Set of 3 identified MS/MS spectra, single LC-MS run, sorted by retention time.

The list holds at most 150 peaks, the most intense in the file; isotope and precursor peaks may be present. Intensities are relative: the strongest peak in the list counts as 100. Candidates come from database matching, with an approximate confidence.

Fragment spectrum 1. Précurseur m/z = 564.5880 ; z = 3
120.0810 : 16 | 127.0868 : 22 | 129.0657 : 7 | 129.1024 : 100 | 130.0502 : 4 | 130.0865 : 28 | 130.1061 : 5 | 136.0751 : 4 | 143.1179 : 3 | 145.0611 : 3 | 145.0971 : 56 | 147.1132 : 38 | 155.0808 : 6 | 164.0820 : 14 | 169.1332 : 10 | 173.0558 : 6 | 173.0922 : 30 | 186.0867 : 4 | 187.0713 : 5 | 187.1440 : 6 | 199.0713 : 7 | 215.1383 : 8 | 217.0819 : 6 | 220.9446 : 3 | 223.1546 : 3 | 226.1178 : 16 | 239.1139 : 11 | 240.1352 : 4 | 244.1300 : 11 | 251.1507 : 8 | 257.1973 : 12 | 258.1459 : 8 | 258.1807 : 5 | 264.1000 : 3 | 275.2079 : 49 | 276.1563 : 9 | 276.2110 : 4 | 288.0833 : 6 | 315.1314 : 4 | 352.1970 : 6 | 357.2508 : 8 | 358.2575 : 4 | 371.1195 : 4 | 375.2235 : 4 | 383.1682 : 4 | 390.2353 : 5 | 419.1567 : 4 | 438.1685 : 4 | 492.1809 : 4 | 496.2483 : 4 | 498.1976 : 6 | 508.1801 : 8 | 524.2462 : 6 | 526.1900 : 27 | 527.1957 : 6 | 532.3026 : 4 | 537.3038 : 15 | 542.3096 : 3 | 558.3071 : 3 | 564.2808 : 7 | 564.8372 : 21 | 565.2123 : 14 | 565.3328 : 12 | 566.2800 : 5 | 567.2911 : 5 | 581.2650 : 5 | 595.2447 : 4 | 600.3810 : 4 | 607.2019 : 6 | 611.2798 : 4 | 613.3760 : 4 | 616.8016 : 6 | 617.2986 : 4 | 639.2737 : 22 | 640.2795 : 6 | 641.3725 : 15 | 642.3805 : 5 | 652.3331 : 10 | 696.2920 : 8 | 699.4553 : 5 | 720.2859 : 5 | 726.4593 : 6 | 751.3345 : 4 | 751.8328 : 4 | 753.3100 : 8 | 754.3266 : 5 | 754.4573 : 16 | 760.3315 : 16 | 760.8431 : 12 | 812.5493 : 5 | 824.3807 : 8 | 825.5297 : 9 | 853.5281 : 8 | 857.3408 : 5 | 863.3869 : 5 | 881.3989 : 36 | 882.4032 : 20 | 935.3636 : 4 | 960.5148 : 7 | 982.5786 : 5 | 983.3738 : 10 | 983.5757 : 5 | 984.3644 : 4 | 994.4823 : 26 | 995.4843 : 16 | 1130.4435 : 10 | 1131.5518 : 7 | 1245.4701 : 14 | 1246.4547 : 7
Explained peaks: 120.0810 imm. F, 129.1024 y_1-H2O, 130.0865 y_1-NH3, 130.1061 y_1-H2O 13C, 145.0971 a_2, 147.1132 y_1, 155.0808 b_2-H2O, 173.0922 b_2, 257.1973 y_2-H2O, 258.1807 y_2-NH3, 275.2079 y_2, 276.2110 y_2 13C, 288.0833 N[+0.9840]GD internal, 352.1970 THL internal, 390.2353 y_3, 537.3038 y_4, 566.2800 y_10^2, 616.8016 y_11^2, 617.2986 y_11^2 13C, 652.3331 y_5, 751.3345 y_14-H2O^2, 751.8328 y_14-H2O^2 13C, 760.3315 y_14^2, 824.3807 y_7, 863.3869 y_8-H2O, 881.3989 y_8, 882.4032 y_8 13C, 994.4823 y_9, 995.4843 y_9 13C, 1131.5518 y_10
Proposed sequence: ATN[+0.9840]GDTHLGGDDFDKK
Match probability: 0.90
Also possible: nothing close
Modified residues: deamidation on N3; Molecular formula: C70H106N20O29; Matched intensity: 48%; Bonds covered: 11 of 15; Order taken from the database: A1-T2, N3-D5, G10-D11

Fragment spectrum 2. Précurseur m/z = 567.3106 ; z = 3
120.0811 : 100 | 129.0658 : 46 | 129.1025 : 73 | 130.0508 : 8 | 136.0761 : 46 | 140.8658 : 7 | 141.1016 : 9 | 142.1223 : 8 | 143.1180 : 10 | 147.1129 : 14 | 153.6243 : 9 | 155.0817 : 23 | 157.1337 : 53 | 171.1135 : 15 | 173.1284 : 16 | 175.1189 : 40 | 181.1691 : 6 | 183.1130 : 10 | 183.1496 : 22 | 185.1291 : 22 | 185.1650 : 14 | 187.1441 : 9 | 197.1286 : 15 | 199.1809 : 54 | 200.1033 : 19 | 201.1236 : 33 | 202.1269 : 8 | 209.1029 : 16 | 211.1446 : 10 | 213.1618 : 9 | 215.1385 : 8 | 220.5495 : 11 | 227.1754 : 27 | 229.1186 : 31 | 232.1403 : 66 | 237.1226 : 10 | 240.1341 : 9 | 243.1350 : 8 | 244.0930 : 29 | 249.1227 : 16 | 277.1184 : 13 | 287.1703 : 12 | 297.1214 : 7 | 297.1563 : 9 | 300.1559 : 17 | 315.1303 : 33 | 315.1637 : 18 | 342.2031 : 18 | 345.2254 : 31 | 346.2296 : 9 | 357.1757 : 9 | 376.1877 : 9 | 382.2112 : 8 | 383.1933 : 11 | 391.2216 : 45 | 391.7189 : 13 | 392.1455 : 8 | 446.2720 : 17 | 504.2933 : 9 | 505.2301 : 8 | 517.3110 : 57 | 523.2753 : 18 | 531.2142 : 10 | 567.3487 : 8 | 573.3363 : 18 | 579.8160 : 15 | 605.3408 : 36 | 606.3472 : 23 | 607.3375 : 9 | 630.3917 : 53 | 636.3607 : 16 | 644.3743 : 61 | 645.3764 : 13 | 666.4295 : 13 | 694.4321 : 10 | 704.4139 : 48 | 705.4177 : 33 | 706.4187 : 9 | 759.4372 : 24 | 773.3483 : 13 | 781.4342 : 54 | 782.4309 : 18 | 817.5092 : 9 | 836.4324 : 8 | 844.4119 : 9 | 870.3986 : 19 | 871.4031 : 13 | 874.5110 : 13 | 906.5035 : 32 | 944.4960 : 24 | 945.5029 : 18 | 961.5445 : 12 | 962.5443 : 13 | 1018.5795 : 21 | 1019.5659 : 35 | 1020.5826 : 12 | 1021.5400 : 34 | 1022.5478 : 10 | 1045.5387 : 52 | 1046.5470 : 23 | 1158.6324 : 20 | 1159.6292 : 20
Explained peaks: 129.0658 b_2, 136.0761 imm. Y, 175.1189 y_1, 200.1033 b_3, 244.0930 GAD internal, 287.1703 y_5^2, 297.1214 b_4-H2O, 300.1559 ADI internal, 315.1303 b_4, 342.2031 DII internal, 345.2254 y_3, 346.2296 y_3 13C, 357.1757 GADI internal, 382.2112 y_7-H2O^2, 391.2216 y_7^2, 523.2753 y_9^2, 573.3363 y_5, 579.8160 y_10^2, 636.3607 y_11^2, 644.3743 y_6, 645.3764 y_6 13C, 781.4342 y_7, 782.4309 y_7 13C, 944.4960 y_8, 945.5029 y_8 13C, 1045.5387 y_9, 1046.5470 y_9 13C, 1158.6324 y_10, 1159.6292 y_10 13C
Proposed sequence: AGADIIITYHAIDVAR at M+1
Match probability: 0.99
Also possible: nothing close
Modified residues: none; Molecular formula: C76H123N21O23; Matched intensity: 34%; Bonds covered: 12 of 15; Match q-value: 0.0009; Order taken from the database: A1-G2, I12-D13, V14-A15

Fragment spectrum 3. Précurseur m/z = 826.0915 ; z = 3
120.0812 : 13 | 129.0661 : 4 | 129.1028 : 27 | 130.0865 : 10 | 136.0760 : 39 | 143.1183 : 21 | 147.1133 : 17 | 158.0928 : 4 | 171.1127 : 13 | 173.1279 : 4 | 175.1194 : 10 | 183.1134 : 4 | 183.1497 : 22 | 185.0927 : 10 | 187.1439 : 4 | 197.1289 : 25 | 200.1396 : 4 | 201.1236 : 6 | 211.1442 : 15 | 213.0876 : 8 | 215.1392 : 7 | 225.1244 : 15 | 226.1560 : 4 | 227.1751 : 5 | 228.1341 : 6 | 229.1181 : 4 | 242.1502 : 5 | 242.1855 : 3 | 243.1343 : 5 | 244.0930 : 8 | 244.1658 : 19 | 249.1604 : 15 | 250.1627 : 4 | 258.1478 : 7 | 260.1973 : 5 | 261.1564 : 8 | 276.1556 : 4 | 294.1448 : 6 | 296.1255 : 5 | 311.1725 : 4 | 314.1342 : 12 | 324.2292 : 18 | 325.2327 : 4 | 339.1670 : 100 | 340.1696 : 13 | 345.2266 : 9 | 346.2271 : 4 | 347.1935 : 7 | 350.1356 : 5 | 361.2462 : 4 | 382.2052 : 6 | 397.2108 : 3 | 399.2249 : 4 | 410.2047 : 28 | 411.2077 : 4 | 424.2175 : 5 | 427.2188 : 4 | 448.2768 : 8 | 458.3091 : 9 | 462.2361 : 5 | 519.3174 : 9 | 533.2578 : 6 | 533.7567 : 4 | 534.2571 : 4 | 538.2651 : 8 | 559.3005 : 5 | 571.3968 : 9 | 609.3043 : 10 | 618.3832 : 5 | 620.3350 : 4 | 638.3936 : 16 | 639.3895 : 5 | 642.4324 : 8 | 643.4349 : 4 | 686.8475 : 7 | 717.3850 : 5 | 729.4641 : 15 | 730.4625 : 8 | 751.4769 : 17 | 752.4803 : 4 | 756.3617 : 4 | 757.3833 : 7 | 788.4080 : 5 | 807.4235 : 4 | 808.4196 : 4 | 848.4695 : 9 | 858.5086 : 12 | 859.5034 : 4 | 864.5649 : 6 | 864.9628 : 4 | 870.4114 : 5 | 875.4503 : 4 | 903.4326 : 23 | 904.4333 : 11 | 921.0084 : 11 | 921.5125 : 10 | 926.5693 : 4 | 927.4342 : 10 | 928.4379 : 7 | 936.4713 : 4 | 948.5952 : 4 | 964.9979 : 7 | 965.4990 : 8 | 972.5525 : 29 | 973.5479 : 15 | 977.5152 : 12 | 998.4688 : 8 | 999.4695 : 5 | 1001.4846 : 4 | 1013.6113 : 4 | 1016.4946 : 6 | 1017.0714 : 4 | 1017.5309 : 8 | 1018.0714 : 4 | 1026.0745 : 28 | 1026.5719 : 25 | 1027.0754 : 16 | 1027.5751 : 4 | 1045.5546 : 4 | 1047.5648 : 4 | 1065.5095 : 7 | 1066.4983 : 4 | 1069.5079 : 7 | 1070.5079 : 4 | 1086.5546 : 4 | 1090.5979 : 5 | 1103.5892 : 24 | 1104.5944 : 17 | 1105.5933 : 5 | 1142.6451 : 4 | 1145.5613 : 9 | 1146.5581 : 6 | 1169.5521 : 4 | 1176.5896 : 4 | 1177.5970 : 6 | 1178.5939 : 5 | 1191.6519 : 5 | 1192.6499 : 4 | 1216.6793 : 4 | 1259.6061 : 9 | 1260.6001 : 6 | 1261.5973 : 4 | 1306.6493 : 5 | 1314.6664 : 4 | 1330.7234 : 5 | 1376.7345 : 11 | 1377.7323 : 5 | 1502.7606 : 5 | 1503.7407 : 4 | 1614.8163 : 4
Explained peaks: 120.0812 imm. F, 158.0928 y_1-NH3, 175.1194 y_1, 244.0930 GAD internal, 345.2266 y_3, 346.2271 y_3 13C, 458.3091 y_4, 559.3005 b_5, 571.3968 y_5, 642.4324 y_6, 643.4349 y_6 13C, 686.8475 b_13^2, 729.4641 y_7, 730.4625 y_7 13C, 788.4080 b_8, 858.5086 y_8, 903.4326 b_9, 904.4333 b_9 13C, 972.5525 y_9, 973.5479 y_9 13C, 1086.5546 y_10-NH3, 1103.5892 y_10, 1104.5944 y_10 13C, 1105.5933 y_10 13C2, 1145.5613 b_11, 1146.5581 b_11 13C, 1216.6793 y_11, 1259.6061 b_12, 1260.6001 b_12 13C, 1261.5973 b_12 13C2, 1330.7234 y_12, 1503.7407 b_14
Proposed sequence: RTPGFTGADLENLMNESALLAVR at M+1
Match probability: 0.99
Also possible: nothing close
Modified residues: none; Molecular formula: C106H175N31O35S; Matched intensity: 23%; Bonds covered: 14 of 22; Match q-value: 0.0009; Order taken from the database: R1-F5, T6-A8, L10-E11, A21-V22

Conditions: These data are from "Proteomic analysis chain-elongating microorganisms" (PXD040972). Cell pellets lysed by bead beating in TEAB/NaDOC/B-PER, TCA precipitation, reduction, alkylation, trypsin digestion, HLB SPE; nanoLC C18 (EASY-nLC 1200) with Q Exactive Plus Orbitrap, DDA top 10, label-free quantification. Sample conditions: organism: Clostridium kluyveri-dominated enrichment culture; material: cell pellet; medium: mineral medium. The protease used was trypsin. Fragmentation was done with HCD.